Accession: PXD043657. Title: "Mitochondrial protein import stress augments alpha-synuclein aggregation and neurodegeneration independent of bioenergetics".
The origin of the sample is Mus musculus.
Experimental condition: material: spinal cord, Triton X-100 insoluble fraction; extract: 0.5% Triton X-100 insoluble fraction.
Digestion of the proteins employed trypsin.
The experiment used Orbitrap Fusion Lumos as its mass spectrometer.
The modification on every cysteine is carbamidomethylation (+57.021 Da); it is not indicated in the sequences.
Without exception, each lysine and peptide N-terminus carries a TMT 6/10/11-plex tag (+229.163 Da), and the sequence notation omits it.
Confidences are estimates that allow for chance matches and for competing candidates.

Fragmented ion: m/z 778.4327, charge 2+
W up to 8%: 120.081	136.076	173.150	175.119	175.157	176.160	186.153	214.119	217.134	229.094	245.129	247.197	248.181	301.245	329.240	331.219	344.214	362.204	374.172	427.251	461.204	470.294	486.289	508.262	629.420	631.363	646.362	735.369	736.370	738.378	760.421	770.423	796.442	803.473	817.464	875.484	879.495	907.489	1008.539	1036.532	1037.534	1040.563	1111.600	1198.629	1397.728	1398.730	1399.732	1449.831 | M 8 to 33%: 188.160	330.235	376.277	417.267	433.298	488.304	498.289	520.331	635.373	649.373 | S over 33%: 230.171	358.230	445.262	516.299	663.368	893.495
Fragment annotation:
230.171: cleaved tag
516.299: b3+
893.495: y6+
445.262: b2+
358.230: b1+
663.368: b4+
520.331: y3+
330.235: a1+
488.304: a3+
635.373: a4+
376.277: y1+
433.298: y2+
649.373: y4+
417.267: a2+
498.289: b3-H2O+
217.134: int(FP-CO)
1040.563: y7+
796.442: y5+
245.129: int(FP)
120.081: F immonium
374.172: int(PFE)
1198.629: y9+
427.251: b2-H2O+
631.363: y4-H2O+
875.484: y6-H2O+
1037.534: b7+ 13C
879.495: a6+
1036.532: b7+
1111.600: y8+
907.489: b6+
1008.539: a7+
461.204: int(PFES)
760.421: b5+
Leading candidate: QSAFPFESGK
Probability correct: 99%
Modifications: only the fixed ones | Formula: C66[13C]8H112N14[15N]2O20 | Monoisotopic mass: 1554.8448 Da | Error: +3.9 ppm | Explained intensity: 83% | Backbone bonds with an ion: 9 of 9 | From protein: Galectin-3 (Lgals3, P16110) | Protein positions: 201-210 | Species: Mus musculus | Observed mass: 1554.851 Da | Stretches of unproven order: none